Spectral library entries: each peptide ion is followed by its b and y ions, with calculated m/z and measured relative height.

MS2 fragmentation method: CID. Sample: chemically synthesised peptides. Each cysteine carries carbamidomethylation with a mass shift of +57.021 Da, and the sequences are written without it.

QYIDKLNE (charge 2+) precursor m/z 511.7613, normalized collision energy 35
262.1034 : 6 = y2;
292.1292 : 3 = b2;
366.2003 : 5 = y6^2+;
375.1874 : 2 = y3;
381.2133 : 3 = b6^2+;
405.2133 : 2 = b3;
438.2347 : 5 = b7^2+;
503.2824 : 100 = y4;
618.3093 : 11 = y5;
731.3934 : 8 = y6;
761.4192 : 3 = b6

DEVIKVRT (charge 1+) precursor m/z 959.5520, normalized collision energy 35
344.1452 : 7 = b3;
375.2350 : 1 = y3;
457.2293 : 4 = b4;
503.3300 : 2 = y4;
585.3243 : 2 = b5;
616.4141 : 2 = y5;
684.3926 : 12 = b6;
715.4825 : 40 = y6;
840.4938 : 28 = b7;
844.5251 : 100 = y7

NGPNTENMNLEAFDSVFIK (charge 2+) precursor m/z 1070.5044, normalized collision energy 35
383.1674 : 3 = b4;
407.2653 : 23 = y3;
484.2150 : 5 = b5;
506.3337 : 11 = y4;
528.2740 : 2 = y9^2+;
584.8160 : 1 = y10^2+;
593.3657 : 27 = y5;
613.2576 : 6 = b6;
641.8375 : 1 = y11^2+;
707.3578 : 4 = y12^2+;
708.3926 : 41 = y6;
727.3005 : 6 = b7;
764.3792 : 3 = y13^2+;
828.9005 : 3 = y14^2+;
855.4611 : 53 = y7;
858.3411 : 30 = b8;
879.4244 : 3 = y15^2+;
926.4982 : 95 = y8;
936.4459 : 4 = y16^2+;
972.3840 : 9 = b9;
984.9722 : 100 = y17^2+;
1013.4830 : 66 = y18^2+;
1055.5408 : 87 = y9;
1085.4680 : 5 = b10;
1168.6249 : 52 = y10;
1214.5106 : 19 = b11;
1282.6677 : 84 = y11;
1285.5477 : 10 = b12;
1413.7083 : 43 = y12;
1432.6162 : 9 = b13;
1527.7512 : 68 = y13;
1547.6431 : 17 = b14;
1634.6752 : 3 = b15;
1656.7938 : 29 = y14;
1733.7435 : 11 = b16;
1757.8414 : 15 = y15;
1871.8844 : 2 = y16;
1880.8120 : 5 = b17;
1993.8960 : 7 = b18

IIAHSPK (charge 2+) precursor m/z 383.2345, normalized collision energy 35
227.1754 : 20 = b2;
244.1656 : 2 = y2;
270.1505 : 6 = y5^2+;
298.2125 : 3 = b3;
326.6925 : 13 = y6^2+;
331.1976 : 6 = y3;
435.2714 : 3 = b4;
468.2565 : 7 = y4;
522.3035 : 4 = b5;
539.2936 : 100 = y5;
652.3777 : 10 = y6

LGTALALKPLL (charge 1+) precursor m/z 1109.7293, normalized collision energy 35
342.2387 : 3 = y3;
456.2816 : 7 = b5;
470.3337 : 25 = y4;
527.3188 : 62 = b6;
583.4178 : 15 = y5;
640.4028 : 93 = b7;
654.4549 : 7 = y6;
767.5389 : 5 = y7;
768.4978 : 100 = b8;
865.5505 : 15 = b9;
939.6237 : 3 = y9;
978.6346 : 64 = b10;
996.6452 : 7 = y10